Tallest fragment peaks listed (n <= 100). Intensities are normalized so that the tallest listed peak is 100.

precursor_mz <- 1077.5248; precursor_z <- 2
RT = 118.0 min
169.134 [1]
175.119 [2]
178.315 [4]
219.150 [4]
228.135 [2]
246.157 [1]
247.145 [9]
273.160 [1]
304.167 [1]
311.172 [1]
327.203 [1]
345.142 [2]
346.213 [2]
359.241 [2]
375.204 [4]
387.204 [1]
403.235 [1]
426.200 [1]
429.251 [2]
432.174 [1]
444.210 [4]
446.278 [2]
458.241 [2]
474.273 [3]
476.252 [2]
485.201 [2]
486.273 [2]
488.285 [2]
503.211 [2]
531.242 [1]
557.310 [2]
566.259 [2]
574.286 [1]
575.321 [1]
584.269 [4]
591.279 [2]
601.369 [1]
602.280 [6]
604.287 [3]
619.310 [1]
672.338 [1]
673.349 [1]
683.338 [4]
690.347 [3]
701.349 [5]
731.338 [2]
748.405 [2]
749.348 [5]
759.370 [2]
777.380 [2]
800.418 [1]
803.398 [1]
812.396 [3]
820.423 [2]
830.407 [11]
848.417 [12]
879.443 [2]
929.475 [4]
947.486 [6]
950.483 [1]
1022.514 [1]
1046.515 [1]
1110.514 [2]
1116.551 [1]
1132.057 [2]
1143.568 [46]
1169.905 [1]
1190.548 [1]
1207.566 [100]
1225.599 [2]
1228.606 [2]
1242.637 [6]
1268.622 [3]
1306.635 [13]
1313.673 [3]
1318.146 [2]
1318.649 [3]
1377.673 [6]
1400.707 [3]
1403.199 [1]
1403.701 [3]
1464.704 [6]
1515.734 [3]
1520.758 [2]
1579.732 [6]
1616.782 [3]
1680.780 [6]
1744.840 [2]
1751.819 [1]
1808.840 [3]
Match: VFVGATDSAVPC(cam)AMM(ox)LELAR
How sure: 0.95
Alternative assignments: none
Modified residues: carbamidomethylation on C12 and oxidation on M15; Molecular formula: C92H152N24O29S3; Calculated mass: 2153.0319 Da; Precursor error: +1.5 ppm
Labelled peaks: y1 +R 175.119; y2 +A 246.157; y3 +L 359.241; y4 +E 488.285; y5 +L 601.369; y6 +M(ox) 748.405; y7 +M 879.443; y8 +A 950.483; y9 +C(cam) 1110.514; y10 +P 1207.566; y10^2+ 604.287; y11 +V 1306.635; y12 +A 1377.673; y13 +S 1464.704; y14 +D 1579.732; y15 +T 1680.780; y16 +A 1751.819; y17 +G 1808.840; b2 +VF 247.145; b3 +V 346.213; b4 +G 403.235; b5 +A 474.273; b6 +T 575.321; b7 +D 690.347; b8 +S 777.380; b9 +A 848.417; b10 +V 947.486; y9-CH4SO 1046.515; y10-CH4SO 1143.568; y10-NH3 1190.548; y11-CH4SO 1242.637; y12-CH4SO 1313.673; y13-CH4SO 1400.707; y14-CH4SO 1515.734; y15-CH4SO 1616.782; y17-CH4SO 1744.840; b6-H2O 557.310; b7-H2O 672.338; b8-H2O 759.370; b9-H2O 830.407; b10-H2O 929.475; a2 219.150; a5 446.278; a9 820.423; internal VGA 228.135; internal FVG 304.167; internal GATD 345.142; internal FVGA 375.204

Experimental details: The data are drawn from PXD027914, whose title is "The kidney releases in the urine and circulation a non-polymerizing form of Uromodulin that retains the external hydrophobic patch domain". The specimen is from Homo sapiens. Sample conditions: method: Orbitrap Fusion Lumos, trypsin digest, EThcD. Enzymatic digestion was performed using trypsin. Fragmentation was carried out by HCD.